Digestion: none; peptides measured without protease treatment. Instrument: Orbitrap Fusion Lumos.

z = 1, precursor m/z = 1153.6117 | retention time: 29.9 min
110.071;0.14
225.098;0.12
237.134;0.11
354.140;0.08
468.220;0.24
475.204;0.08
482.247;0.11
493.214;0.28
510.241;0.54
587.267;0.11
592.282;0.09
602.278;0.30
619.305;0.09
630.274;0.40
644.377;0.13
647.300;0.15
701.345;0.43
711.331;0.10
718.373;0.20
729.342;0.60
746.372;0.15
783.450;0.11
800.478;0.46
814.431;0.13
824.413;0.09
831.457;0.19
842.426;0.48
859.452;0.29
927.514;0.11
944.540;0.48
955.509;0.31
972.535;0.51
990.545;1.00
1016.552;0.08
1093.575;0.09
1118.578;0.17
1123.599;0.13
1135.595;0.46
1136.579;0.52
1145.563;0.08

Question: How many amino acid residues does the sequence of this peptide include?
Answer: 9 amino acid residues.

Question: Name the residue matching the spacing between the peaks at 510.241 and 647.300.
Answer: The gap amounts to 137.059; the matching residue is histidine (H) at residue mass 137.059.

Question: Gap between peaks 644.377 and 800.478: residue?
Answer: gap=156.101; residue=arginine (R); residue mass=156.101

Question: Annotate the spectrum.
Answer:
110.071: immonium H
225.098: b(2)
237.134: HV internal
354.140: b(3)
482.247: a(4)
493.214: b(4)-NH3
510.241: b(4)
619.305: a(5)
630.274: b(5)-NH3
644.377: y(5)
647.300: b(5)
718.373: a(6)
729.342: b(6)-NH3
746.372: b(6)
783.450: y(6)-NH3
800.478: y(6)
831.457: a(7)
842.426: b(7)-NH3
859.452: b(7)
944.540: a(8)
955.509: b(8)-NH3
972.535: b(8)
1016.552: y(8)
1135.595: parent-H2O
1136.579: parent-NH3

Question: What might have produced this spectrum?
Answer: HSERHVLLY, 0.99

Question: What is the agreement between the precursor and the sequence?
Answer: The deviation from the calculated m/z of 1153.6113 is +0.4 ppm.